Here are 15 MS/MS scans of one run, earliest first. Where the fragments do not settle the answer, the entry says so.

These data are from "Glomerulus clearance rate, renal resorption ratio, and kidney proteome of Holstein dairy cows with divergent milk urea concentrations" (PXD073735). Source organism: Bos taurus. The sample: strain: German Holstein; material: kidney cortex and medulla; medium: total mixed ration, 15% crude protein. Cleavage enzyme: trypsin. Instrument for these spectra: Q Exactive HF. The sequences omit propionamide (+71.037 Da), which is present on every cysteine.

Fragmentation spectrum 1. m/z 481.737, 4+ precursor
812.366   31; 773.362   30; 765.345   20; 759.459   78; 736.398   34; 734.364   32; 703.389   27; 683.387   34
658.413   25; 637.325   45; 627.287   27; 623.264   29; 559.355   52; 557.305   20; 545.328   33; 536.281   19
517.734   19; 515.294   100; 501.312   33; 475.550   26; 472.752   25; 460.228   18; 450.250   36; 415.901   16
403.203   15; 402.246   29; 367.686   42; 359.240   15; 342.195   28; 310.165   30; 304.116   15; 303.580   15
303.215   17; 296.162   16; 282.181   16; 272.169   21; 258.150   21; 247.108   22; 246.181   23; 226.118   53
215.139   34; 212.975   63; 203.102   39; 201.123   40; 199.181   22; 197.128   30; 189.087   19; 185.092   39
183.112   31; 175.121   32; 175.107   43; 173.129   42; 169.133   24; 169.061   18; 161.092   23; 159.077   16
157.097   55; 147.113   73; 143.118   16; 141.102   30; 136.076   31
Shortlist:
* VAHDLM(+15.99)EIEGEPAPDRK via the M+1 peak (0.65)
* anything else (0.35)
Peak assignments:
147.11: y1
303.22: y2
515.29: y4
258.15: y4^2
683.39: y6
342.20: y6^2
536.28: b5
812.37: b7
143.12: a2

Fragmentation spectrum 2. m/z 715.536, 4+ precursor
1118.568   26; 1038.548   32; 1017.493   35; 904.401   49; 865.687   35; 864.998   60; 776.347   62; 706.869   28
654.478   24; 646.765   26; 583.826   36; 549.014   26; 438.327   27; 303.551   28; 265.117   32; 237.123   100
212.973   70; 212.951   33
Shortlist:
* TYVCDHEIDCEDGSDEHSCPAYR via the M+2 peak (0.60)
* anything else (0.40)
Peak assignments:
904.40: y7
646.77: y11^2
865.00: y21^3
265.12: b2
237.12: a2

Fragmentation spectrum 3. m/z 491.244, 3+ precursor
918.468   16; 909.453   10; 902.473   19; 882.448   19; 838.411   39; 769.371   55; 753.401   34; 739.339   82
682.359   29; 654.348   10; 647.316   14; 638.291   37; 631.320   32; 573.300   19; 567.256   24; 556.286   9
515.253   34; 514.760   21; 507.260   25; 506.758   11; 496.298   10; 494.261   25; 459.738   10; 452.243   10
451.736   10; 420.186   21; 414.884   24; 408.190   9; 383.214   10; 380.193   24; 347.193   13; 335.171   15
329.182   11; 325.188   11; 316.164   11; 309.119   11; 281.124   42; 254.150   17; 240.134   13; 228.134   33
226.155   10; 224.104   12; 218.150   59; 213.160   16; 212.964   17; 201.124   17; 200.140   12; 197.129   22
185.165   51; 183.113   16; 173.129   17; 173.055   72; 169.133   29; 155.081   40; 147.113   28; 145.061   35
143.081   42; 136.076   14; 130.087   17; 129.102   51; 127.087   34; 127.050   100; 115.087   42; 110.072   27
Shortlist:
* GDGPVQGTIH(+15.99)FEAK (0.50)
* anything else (0.50)
Peak assignments:
147.11: y1
218.15: y2
347.19: y3
494.26: y4
647.32: y5
918.47: y8
459.74: y8^2
573.30: y10^2
414.88: y11^3
173.06: b2
129.10: y1-H2O
130.09: y1-NH3
200.14: y2-H2O
201.12: y2-NH3
329.18: y3-H2O
514.76: y9-H2O^2
515.25: y9-NH3^2
309.12: b4-H2O
408.19: b5-H2O
145.06: a2
254.15: internal GPV
325.19: internal PVQ
110.07: immonium H

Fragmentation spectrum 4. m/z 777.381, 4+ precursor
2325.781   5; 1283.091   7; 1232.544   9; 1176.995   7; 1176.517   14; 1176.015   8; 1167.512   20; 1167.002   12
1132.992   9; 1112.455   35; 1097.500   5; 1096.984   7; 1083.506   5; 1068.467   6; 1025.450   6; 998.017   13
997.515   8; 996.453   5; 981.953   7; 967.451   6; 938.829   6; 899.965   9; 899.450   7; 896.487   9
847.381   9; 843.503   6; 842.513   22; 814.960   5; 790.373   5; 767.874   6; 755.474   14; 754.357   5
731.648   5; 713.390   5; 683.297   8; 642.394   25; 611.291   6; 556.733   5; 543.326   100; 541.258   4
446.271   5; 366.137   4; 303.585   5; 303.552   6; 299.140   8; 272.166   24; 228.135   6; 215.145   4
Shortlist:
* ERGPGEGAGEGDPVGGRDPGSGSGGASLVPAVTR via the M+1 peak (0.90)
Mods: none
Elemental formula: C126H205N43O49
Peak assignments:
446.27: y4
543.33: y5
272.17: y5^2
642.39: y6
755.47: y7
842.51: y8
899.45: y20^2
997.52: y22^2
683.30: b7
754.36: b8
1112.46: b12
556.73: b12^2
847.38: b18^2
996.45: b22^2
1068.47: b24^2
1096.98: b25^2
731.65: b25^3
1176.02: b27^2
1232.54: b28^2
1167.00: b27-H2O^2
1167.51: b27-NH3^2
998.02: y22^2 M+1
1176.52: b27^2 M+1

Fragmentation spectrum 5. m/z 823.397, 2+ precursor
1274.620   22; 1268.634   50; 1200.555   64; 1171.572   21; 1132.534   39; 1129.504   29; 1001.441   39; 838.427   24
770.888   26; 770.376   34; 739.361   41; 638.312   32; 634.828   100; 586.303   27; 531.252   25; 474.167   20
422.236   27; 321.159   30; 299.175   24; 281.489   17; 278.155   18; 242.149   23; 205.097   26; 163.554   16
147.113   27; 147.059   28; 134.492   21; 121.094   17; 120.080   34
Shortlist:
* FGIQAQM(+31.99)VTTDFQK (0.90)
Mods: dioxidation on M7
Elemental formula: C72H112N18O24S
Peak assignments:
147.11: y1
422.24: y3
638.31: y5
739.36: y6
838.43: y7
1129.50: y9
1200.56: y10
205.10: b2
120.08: immonium F

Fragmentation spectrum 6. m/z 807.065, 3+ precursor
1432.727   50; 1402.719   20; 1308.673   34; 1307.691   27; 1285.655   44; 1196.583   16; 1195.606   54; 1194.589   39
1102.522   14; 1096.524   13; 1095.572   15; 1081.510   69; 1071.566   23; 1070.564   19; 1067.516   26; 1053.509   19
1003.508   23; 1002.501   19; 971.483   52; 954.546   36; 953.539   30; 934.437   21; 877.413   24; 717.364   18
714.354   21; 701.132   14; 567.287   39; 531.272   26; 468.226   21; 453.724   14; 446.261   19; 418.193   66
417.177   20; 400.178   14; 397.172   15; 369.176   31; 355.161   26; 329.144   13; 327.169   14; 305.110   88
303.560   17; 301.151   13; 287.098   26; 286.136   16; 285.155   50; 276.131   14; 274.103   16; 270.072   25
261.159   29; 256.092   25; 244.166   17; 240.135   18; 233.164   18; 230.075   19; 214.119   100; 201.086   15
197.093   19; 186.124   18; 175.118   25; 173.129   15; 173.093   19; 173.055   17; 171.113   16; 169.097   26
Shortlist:
* VNAEGSVDNVFSQVCTHLDALK via the M+2 peak (0.90)
Mods: only the fixed ones
Elemental formula: C103H165N29O36S
Peak assignments:
446.26: y4
1070.56: y9
1285.66: y11
1432.73: y12
1002.50: y18^2
214.12: b2
285.16: b3
197.09: b2-NH3
397.17: b4-NH3
186.12: a2
256.09: internal EGS-H2O
274.10: internal EGS
329.14: internal VDN
1071.57: y9 M+1

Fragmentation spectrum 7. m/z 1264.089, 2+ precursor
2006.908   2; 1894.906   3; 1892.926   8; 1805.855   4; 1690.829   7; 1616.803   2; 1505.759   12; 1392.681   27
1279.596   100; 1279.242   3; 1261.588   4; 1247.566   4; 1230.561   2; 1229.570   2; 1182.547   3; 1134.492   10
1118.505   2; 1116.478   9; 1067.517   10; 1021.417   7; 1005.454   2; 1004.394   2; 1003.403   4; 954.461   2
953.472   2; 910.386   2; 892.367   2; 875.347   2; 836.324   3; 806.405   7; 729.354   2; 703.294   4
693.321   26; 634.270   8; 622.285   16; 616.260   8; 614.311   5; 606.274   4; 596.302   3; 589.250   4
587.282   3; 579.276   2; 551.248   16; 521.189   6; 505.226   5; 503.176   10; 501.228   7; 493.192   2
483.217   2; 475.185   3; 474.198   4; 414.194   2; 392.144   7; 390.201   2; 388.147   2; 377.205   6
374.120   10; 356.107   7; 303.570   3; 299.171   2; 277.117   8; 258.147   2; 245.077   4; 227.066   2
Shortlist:
* EDEFLSDGQLLPDNFIAACTEK via the M+1 peak (0.99)
Mods: only the fixed ones
Elemental formula: C110H168N26O40S
Peak assignments:
377.21: y3
551.25: y4
622.29: y5
693.32: y6
806.41: y7
953.47: y8
1067.52: y9
1182.55: y10
1279.60: y11
1392.68: y12
1505.76: y13
1690.83: y15
1805.86: y16
1892.93: y17
245.08: b2
374.12: b3
521.19: b4
634.27: b5
836.32: b7
1021.42: b9
1134.49: b10
1247.57: b11
258.15: y2-H2O
1261.59: y11-H2O
1616.80: y14-NH3
227.07: b2-H2O
356.11: b3-H2O
503.18: b4-H2O
616.26: b5-H2O
703.29: b6-H2O
875.35: b8-H2O
1003.40: b9-H2O
1004.39: b9-NH3
1116.48: b10-H2O
1229.57: b11-H2O
1230.56: b11-NH3
493.19: a4
606.27: a5
277.12: internal EF
299.17: internal GQL
388.15: internal SDGQ
390.20: internal EFL
392.14: internal DEF
414.19: internal DGQL
474.20: internal PDNF
505.23: internal DEFL
587.28: internal PDNFI

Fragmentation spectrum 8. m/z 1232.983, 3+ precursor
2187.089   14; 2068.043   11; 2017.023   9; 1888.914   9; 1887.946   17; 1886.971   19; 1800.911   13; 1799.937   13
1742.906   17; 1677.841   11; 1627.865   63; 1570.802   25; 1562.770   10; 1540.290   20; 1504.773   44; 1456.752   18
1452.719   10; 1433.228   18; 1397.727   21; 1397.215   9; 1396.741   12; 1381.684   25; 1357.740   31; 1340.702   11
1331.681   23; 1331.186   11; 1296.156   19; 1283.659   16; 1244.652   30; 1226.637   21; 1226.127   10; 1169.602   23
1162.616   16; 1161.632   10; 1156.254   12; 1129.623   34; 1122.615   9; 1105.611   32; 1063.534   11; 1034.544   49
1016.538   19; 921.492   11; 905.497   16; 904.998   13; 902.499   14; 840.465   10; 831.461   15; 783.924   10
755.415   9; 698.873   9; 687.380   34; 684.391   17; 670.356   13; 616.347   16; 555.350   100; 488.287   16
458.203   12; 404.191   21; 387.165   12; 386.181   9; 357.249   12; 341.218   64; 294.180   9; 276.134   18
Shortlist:
* LVQFQAPHLAGPHLGLESGN(+0.98)GGGVIDLNAFEPTLPK via the M+2 peak (0.90)
Mods: deamidation on N20
Elemental formula: C168H260N44O50
Peak assignments:
357.25: y3
555.35: y5
684.39: y6
831.46: y7
902.50: y8
1016.54: y9
1129.62: y10
1244.65: y11
1357.74: y12
1627.87: y16
1742.91: y17
1799.94: y18
1886.97: y19
1331.19: y27^2
1504.77: y30^2
1540.29: y31^2
1677.84: y33^2
341.22: b3
488.29: b4
616.35: b5
687.38: b6
921.49: b8
1105.61: b10
1162.62: b11
1396.74: b13
698.87: b13^2
755.42: b14^2
783.92: b15^2
840.47: b16^2
905.00: b17^2
2068.04: b20
1034.54: b20^2
1169.60: b24^2
1226.13: b25^2
1283.66: b26^2
1397.22: b28^2
1570.80: b31^2
1340.70: y12-NH3
670.36: b6-NH3
1331.68: b27-NH3^2
1226.64: parent-NH3^3
276.13: internal QF
404.19: internal QFQ
905.50: b17^2 M+1
1397.73: b28^2 M+1

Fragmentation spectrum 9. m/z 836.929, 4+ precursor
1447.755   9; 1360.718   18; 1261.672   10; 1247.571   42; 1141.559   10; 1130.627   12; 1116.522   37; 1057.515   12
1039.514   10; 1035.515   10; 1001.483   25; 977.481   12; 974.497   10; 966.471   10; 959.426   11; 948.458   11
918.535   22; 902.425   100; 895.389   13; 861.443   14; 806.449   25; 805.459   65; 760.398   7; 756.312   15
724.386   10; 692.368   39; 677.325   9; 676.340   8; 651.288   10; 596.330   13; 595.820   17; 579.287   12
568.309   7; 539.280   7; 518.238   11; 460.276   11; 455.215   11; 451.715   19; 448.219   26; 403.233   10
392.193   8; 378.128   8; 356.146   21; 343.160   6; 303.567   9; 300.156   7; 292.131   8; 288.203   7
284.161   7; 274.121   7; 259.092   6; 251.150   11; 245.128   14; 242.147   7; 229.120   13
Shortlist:
* LHGGVDILISNAAVSPFFGSLMDVPEEVWDK via the M+2 peak (0.90)
Mods: none
Elemental formula: C153H232N36O46S
Peak assignments:
448.22: y3
676.34: y5
902.43: y7
451.72: y7^2
1001.48: y8
1116.52: y9
1247.57: y10
948.46: y16^2
251.15: b2
579.29: b6
692.37: b7
805.46: b8
403.23: b8^2
918.54: b9
595.82: b12^2
1261.67: b13
724.39: b15^2
229.12: internal DI
245.13: internal PF
259.09: internal EE
284.16: internal VSP
292.13: internal FGS
356.15: internal PEE
392.19: internal PFF
455.22: internal VPEE

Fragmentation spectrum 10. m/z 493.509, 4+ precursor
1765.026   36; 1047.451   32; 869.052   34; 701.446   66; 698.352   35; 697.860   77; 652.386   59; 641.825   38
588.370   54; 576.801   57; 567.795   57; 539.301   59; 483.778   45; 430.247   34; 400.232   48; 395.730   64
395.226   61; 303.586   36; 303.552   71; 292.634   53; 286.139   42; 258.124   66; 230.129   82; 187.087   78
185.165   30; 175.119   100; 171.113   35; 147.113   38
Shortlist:
* AWFGLLEEAYHLVQHR via the M+2 peak (0.90)
Mods: none
Elemental formula: C93H133N25O23
Peak assignments:
175.12: y1
539.30: y4
652.39: y5
395.23: y6^2
576.80: y9^2
697.86: y11^2
258.12: b2
567.80: y9-H2O^2
230.13: a2
171.11: internal GL
395.73: y6^2 M+1

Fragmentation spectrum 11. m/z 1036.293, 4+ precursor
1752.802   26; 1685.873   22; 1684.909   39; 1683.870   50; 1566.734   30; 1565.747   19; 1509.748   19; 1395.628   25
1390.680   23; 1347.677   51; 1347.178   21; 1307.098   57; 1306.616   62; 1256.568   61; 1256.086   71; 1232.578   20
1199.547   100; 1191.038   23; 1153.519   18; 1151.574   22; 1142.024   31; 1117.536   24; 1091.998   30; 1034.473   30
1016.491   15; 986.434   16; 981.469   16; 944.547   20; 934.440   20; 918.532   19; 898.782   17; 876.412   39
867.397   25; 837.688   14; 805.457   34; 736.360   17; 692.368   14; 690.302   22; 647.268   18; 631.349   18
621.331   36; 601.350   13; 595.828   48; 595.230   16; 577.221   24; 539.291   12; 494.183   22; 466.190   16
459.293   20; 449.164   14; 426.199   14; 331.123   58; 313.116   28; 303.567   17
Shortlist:
* LHGGVDILISNAAVSPFFGSLM(+15.99)DVPEEVWDKILDVNVK via the M+2 peak (0.90)
Mods: oxidation on M22
Elemental formula: C189H295N45O57S
Peak assignments:
459.29: y4
1683.87: y14
1151.57: y20^2
1347.18: y23^2
1390.68: y24^2
692.37: b7
805.46: b8
918.53: b9
595.83: b12^2
631.35: b13^2
1347.68: y23^2 M+1

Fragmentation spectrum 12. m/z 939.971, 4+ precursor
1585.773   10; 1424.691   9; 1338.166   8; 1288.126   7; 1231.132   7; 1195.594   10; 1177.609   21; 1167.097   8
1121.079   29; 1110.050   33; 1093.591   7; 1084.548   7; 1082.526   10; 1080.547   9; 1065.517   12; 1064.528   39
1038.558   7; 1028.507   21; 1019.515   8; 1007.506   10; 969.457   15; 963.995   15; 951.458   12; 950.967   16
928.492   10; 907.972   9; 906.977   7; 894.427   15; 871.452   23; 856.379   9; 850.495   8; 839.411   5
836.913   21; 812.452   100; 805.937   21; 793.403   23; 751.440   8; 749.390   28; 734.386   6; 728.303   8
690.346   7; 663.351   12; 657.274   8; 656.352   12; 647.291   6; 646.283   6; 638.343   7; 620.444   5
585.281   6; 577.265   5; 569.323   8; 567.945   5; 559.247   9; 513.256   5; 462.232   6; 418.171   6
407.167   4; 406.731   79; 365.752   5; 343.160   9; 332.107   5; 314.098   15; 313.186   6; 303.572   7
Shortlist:
* DSEPDLAQLLVDQIYENAMITAGLIDDPRPMVGR via the M+1 peak (0.98)
Mods: none
Elemental formula: C162H263N43O55S2
Peak assignments:
812.45: y7
406.73: y7^2
663.35: y12^2
749.39: y14^2
805.94: y15^2
871.45: y16^2
906.98: y17^2
964.00: y18^2
1028.51: y19^2
1110.05: y20^2
1288.13: y23^2
332.11: b3
657.27: b6
728.30: b7
856.38: b8
969.46: b9
1082.53: b10
1424.69: b13
690.35: y13-NH3^2
1019.52: y19-H2O^2
314.10: b3-H2O
951.46: b9-H2O
1064.53: b10-H2O
1065.52: b10-NH3
313.19: internal LAQ
343.16: internal VDQ
638.34: internal PRPMVG

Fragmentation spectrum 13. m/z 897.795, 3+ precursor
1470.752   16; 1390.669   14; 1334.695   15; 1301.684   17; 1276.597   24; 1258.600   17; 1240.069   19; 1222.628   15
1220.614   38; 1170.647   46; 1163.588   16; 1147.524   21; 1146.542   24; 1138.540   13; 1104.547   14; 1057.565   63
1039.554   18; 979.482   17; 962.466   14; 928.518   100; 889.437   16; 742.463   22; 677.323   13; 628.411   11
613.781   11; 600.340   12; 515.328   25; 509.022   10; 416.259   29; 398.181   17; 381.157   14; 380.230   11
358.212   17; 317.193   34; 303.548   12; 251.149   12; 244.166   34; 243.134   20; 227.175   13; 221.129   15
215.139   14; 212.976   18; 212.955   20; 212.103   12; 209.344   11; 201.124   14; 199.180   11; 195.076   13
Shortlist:
* TFDSLIQDALDGLMLEGENIVVAAR via the M+1 peak (0.90)
Mods: none
Elemental formula: C117H192N30O40S
Peak assignments:
317.19: y3
416.26: y4
515.33: y5
628.41: y6
742.46: y7
928.52: y9
1057.57: y10
1170.65: y11
1301.68: y12
1104.55: b10
1276.60: b12
1039.55: y10-H2O
1258.60: b12-H2O
221.13: a2
199.18: internal LI-CO
201.12: internal SL
215.14: internal LE-CO
227.18: internal LI
243.13: internal LE
358.21: internal LML

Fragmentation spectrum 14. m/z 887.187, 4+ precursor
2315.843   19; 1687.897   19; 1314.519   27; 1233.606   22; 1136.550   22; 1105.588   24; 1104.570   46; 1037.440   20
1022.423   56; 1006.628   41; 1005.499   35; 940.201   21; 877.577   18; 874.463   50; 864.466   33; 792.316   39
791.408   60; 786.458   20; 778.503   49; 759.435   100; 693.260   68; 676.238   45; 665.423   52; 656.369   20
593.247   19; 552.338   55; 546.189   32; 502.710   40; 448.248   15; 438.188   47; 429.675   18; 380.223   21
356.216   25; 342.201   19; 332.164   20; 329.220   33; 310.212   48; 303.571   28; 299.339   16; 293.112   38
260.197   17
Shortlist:
* QCDQFVTEYEPVLIEILVEVM(+15.99)DPSFVCLK via the M+1 peak (0.60)
* anything else (0.40)
Peak assignments:
260.20: y2
864.47: y7
546.19: b4
693.26: b5
792.32: b6
1022.42: b8
1314.52: b10
676.24: b5-NH3

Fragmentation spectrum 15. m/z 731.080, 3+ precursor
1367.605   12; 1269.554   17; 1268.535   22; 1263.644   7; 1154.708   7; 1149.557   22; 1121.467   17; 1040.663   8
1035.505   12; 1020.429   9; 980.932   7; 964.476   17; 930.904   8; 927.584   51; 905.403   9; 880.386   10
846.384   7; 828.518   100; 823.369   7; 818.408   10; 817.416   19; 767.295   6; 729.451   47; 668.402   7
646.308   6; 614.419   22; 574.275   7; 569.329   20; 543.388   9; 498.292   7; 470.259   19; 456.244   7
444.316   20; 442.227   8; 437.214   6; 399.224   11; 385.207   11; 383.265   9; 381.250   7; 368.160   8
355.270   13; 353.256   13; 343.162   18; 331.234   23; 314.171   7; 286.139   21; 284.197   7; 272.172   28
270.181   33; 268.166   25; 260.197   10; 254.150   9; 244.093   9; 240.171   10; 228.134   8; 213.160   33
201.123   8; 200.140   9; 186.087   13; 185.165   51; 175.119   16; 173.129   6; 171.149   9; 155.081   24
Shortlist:
* VIGIN(+0.98)GDFFANLVVDAVLAIK via the M+2 peak (0.90)
Mods: deamidation on N5
Elemental formula: C103H165N23O29
Peak assignments:
260.20: y2
331.23: y3
444.32: y4
543.39: y5
614.42: y6
729.45: y7
828.52: y8
927.58: y9
1040.66: y10
1154.71: y11
213.16: b2
270.18: b3
383.27: b4
498.29: b5
817.42: b8
964.48: b9
1035.51: b10
1149.56: b11
185.17: a2
355.27: a4
186.09: internal AN
200.14: internal NL-CO
228.13: internal NL
284.20: internal IGI
286.14: internal GIN(+0.98)
314.17: internal VVD
343.16: internal GIN(+0.98)G
385.21: internal VVDA
399.22: internal IGIN(+0.98)